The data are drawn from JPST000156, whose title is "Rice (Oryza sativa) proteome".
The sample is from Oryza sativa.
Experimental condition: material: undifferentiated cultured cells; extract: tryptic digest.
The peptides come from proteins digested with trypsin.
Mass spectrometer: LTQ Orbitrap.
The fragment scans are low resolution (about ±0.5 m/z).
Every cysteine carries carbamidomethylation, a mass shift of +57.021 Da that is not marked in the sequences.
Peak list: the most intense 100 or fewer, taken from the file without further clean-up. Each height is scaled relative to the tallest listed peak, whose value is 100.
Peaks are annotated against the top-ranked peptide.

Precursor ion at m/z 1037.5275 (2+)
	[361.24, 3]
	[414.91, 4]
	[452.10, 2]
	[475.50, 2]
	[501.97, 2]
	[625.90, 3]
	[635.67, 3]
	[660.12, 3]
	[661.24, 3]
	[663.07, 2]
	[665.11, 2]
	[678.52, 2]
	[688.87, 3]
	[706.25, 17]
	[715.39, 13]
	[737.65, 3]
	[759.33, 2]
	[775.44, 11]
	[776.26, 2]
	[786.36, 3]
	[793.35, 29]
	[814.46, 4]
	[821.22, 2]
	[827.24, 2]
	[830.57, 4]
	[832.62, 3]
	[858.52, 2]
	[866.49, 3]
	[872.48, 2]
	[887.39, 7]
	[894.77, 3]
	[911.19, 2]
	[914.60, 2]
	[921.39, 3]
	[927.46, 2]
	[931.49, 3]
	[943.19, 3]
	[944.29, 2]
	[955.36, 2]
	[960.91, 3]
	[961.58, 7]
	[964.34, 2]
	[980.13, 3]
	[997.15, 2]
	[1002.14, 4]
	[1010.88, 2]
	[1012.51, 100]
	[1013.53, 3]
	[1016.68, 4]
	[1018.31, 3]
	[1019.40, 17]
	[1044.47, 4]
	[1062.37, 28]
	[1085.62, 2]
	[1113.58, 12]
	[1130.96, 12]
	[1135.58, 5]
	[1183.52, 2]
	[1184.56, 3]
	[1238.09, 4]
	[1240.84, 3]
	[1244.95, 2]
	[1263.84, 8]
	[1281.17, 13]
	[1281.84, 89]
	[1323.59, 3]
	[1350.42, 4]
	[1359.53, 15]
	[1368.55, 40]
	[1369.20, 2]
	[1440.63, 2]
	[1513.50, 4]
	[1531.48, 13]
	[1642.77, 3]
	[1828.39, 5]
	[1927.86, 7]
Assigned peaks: 706.25 (b5) | 715.39 (y7) | 775.44 (b6-H2O) | 786.36 (y8) | 793.35 (b6) | 830.57 (y16++) | 980.13 (y18++) | 1012.51 (y10) | 1013.53 (y10 M+1) | 1044.47 (b9-H2O) | 1062.37 (b9) | 1113.58 (y11) | 1184.56 (y12) | 1281.84 (y13) | 1359.53 (b12) | 1368.55 (y14) | 1531.48 (y15) | 1642.77 (y16-NH3) | 1927.86 (b18)
Interpretation: DWLQYSPATPEAPSTALVK
Certainty: 99%
PTMs: none; Formula: C95H144N22O30; Theoretical neutral mass: 2073.0419 Da; Precursor error: -0.7 ppm; Backbone bonds with an ion: 11 of 18; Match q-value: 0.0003; Measured neutral mass: 2073.040 Da; Residues whose order the peaks leave open: W2-L3, P10-E11, P13-V18